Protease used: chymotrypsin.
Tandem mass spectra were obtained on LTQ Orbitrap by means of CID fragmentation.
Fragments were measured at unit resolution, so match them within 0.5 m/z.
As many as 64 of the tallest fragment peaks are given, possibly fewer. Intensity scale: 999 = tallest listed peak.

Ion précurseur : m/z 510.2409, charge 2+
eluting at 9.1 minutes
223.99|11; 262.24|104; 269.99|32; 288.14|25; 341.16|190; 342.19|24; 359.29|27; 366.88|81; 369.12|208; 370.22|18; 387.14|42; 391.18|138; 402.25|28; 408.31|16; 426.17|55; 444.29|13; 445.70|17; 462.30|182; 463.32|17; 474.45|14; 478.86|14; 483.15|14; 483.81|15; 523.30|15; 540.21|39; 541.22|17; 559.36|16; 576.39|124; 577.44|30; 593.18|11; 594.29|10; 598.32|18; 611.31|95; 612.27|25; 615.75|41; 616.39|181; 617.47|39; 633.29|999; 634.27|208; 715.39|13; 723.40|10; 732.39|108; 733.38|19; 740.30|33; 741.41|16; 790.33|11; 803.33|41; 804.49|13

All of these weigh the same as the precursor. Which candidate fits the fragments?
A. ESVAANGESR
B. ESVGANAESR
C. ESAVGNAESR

ESAVGNAESR, listed as C. Matched b and y fragment ions: 7 for A, 8 for B and 13 for C.

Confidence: 99%
Assigned peaks:
262.24: y2
269.99: b3-H2O
288.14: b3
359.29: a4
366.88: y7^2
369.12: b4-H2O
370.22: b4-H2O 13C
387.14: b4
391.18: y3
402.25: y8^2
426.17: b5-H2O
462.30: y4
463.32: y4 13C
540.21: b6-H2O
576.39: y5
577.44: y5 13C
611.31: b7-H2O
616.39: y6-NH3
617.47: y6-NH3 13C
633.29: y6
634.27: y6 13C
732.39: y7
733.38: y7 13C
740.30: b8-H2O
803.33: y8
804.49: y8 13C